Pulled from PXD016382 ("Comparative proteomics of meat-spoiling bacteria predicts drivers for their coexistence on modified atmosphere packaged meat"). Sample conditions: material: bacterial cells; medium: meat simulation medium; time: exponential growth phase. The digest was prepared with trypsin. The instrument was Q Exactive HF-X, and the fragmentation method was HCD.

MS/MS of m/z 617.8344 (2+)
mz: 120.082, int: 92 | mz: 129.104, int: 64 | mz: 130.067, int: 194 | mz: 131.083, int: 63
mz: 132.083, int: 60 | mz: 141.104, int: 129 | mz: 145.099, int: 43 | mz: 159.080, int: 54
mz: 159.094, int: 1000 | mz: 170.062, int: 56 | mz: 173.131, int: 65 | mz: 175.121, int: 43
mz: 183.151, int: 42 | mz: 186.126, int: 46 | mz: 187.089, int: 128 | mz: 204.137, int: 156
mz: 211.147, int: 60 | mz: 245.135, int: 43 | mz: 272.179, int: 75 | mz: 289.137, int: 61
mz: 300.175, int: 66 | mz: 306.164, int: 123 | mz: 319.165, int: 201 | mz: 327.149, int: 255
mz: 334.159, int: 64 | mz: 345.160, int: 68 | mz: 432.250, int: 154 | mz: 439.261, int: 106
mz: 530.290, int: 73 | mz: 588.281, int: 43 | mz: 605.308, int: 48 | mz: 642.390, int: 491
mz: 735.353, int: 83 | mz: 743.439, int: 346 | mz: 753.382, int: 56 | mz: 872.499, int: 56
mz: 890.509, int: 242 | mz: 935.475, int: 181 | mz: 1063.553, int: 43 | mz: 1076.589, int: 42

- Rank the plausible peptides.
  #1 GTWFTPIIN(+0.98)GK: firm, 99%

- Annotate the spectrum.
  204.137 is y2, 319.165 is y3, 432.250 is y4, 642.390 is y6, 743.439 is y7, 890.509 is y8, 1076.589 is y9, 159.080 is b2, 345.160 is b3, 129.104 is y1-H2O, 186.126 is y2-H2O, 872.499 is y8-H2O, 530.290 is y9-NH3²⁺, 327.149 is b3-H2O, 131.083 is a2, 183.151 is internal PI-CO, 211.147 is internal PI, 306.164 is internal WF-CO, 334.159 is internal WF, 439.261 is internal PIIN(+0.98), 120.082 is imm. F, 159.094 is imm. W

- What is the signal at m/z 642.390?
  m/z 642.390 is assigned as y6, that is, the last 6 residues (PIINGK), charge 1+.